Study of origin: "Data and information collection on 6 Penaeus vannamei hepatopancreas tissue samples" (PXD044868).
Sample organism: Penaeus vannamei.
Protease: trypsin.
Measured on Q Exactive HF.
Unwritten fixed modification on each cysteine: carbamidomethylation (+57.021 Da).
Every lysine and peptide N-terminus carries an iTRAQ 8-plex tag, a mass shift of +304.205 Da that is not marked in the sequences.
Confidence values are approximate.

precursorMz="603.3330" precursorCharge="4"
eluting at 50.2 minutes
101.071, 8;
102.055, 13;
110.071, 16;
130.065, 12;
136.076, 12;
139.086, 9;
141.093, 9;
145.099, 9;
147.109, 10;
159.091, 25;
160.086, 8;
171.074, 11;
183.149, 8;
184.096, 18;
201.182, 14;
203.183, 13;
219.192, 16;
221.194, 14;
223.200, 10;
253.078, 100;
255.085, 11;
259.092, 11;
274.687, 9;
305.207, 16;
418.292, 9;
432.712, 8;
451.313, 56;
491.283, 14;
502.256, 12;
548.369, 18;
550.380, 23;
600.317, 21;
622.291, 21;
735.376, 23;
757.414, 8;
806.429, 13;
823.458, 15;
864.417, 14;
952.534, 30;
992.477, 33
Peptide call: HLEFDGLTAWGETVVK
Match confidence: low
Also possible: none found
Peak labels: [(451.31, "y1"), (159.09, "W immonium"), (550.38, "y2"), (600.32, "b8-H2O²⁺"), (110.07, "H immonium"), (102.06, "E immonium"), (502.26, "b6²⁺")]